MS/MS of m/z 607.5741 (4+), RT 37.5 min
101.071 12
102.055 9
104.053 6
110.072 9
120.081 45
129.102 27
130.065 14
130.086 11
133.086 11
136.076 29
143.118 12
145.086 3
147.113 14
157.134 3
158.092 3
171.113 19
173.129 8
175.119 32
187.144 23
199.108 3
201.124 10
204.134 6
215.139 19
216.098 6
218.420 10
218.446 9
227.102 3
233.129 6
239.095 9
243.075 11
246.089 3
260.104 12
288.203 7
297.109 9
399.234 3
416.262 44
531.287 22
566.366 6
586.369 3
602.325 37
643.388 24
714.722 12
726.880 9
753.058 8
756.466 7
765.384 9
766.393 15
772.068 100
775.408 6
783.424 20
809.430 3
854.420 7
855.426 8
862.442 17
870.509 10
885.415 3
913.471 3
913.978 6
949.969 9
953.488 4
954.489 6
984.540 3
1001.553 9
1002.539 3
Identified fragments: imm(Q) at 101.07, imm(E) at 102.06, imm(Y) at 136.08, a2 at 143.12, y1-NH3 at 158.09, b2 at 171.11, y1 at 175.12, EP-CO internal at 199.11, EP internal at 227.10, y2 at 288.20, y3-NH3 at 399.23, y3 at 416.26, y4 at 531.29, y5 at 602.33, y17^3 at 714.72, y18^3 at 753.06, y6 at 765.38, y19^3 at 772.07, b13^2 at 783.42, y7 at 862.44
Ranking:
1. IGDNLRELQQRLEPYADQLR (near certain)
Molecular formula: C104H171N33O34
Precursor error: +0.3 ppm
Share of listed intensity explained: 48%
Bond coverage: 10 of 19
From protein: Apolipoprotein A-IV (APOA4, P06727)
Order not fixed by the main ion series: N4-E13

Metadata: Sampled organism(s): Homo sapiens. The sample: material: HDL from plasma; clinical group: hemodialysis, non-diabetic. The proteins underwent trypsin digestion. MS instrument: Q Exactive.